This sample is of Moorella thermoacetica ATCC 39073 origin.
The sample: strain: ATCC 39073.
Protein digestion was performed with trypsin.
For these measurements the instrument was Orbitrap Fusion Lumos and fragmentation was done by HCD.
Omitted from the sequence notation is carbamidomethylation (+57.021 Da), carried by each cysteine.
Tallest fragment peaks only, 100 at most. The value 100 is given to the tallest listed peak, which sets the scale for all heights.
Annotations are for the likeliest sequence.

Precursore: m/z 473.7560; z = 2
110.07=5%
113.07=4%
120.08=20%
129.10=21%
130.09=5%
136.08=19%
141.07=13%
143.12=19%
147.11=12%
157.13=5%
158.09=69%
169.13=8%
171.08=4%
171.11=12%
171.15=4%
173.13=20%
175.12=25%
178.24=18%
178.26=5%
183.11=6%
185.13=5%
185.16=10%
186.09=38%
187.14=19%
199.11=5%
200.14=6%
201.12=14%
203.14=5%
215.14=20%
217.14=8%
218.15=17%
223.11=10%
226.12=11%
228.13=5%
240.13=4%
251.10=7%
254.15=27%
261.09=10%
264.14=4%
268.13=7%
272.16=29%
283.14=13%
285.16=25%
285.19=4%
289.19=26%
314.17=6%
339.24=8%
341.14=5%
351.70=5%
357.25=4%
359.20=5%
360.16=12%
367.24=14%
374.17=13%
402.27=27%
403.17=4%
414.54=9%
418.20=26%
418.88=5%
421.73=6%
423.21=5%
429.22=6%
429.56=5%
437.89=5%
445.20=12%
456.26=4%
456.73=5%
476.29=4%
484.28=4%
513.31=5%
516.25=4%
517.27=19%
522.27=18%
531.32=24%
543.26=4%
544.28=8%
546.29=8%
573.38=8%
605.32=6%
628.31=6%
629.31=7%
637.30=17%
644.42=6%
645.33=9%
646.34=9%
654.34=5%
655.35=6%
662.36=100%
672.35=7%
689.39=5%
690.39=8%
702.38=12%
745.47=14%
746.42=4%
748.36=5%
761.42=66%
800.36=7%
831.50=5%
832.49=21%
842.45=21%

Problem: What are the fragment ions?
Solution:
* 129.10 = y1-18
* 130.09 = y1-17
* 147.11 = y1
* 158.09 = a2
* 186.09 = b2
* 200.14 = y2-18
* 201.12 = y2-17
* 218.15 = y2
* 268.13 = b3-17
* 272.16 = y3-17
* 285.16 = b3
* 289.19 = y3
* 314.17 = internal-ELA
* 360.16 = internal-VME
* 374.17 = internal-MEL
* 402.27 = y4
* 513.31 = y5-18
* 531.32 = y5
* 645.33 = y6-17
* 662.36 = y6
* 761.42 = y7

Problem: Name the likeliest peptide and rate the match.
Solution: NAVMELAAK
Probability: 99%
Likely co-fragmented peptide: FYDYPSR (2+), giving y1 175.12, y3 359.20, y4 522.27, y5 637.30, y6 800.36